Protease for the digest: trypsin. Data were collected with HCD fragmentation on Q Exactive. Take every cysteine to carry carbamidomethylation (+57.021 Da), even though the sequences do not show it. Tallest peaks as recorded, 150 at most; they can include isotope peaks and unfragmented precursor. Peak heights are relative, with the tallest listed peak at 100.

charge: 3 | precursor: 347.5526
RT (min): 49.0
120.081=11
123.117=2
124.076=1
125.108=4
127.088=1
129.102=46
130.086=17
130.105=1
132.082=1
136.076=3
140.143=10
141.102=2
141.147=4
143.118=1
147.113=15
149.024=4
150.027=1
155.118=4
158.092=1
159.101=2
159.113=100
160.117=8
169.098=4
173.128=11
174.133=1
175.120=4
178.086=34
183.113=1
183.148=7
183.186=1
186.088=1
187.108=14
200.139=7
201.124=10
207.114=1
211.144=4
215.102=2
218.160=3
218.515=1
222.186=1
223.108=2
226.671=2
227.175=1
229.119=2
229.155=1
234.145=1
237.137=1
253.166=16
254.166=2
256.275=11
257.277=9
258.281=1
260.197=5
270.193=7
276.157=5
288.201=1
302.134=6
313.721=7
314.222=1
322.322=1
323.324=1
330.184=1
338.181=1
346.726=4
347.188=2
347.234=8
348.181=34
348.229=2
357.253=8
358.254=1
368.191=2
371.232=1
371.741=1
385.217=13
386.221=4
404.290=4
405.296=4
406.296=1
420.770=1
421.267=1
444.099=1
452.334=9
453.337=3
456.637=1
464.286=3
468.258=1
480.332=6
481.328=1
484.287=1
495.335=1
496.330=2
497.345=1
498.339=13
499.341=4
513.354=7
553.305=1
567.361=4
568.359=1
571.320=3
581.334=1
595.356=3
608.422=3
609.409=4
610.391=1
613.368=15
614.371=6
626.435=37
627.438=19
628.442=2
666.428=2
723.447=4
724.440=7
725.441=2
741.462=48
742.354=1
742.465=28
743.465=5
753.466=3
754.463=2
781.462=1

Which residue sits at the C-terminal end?
K, lysine.

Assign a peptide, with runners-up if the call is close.
LSVDLRPLK
Est. probability: 0.99

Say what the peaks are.
- y1-H2O, 129.102
- y1-NH3, 130.086
- y1-H2O isotope, 130.105
- y1, 147.113
- a2, 173.128
- a2 isotope, 174.133
- b2-H2O, 183.113
- b2, 201.124
- y2, 260.197
- internal SVD, 302.134
- y5++, 313.721
- y5++ isotope, 314.222
- y3, 357.253
- y3 isotope, 358.254
- y6++, 371.232
- internal DLR, 385.217
- internal DLR isotope, 386.221
- y7++, 420.770
- y8++, 464.286
- internal LRPL, 480.332
- internal VDLR, 484.287
- y4-NH3, 496.330
- y4, 513.354
- y5-NH3, 609.409
- y5, 626.435
- y5 isotope, 627.438
- y5 2nd isotope, 628.442
- y6-H2O, 723.447
- y6-NH3, 724.440
- y6-NH3 isotope, 725.441
- y6, 741.462
- y6 isotope, 742.465
- y6 2nd isotope, 743.465
- a7, 753.466
- a7 isotope, 754.463
- b7, 781.462

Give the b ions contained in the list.
b2 and b7.

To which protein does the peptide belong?
Myosin-binding protein C, slow-type (Mybpc1, A0A571BEN1), residues 413 to 421.

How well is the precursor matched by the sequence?
We calculate m/z 347.5536, so the error is -2.9 ppm.

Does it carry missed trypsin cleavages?
No.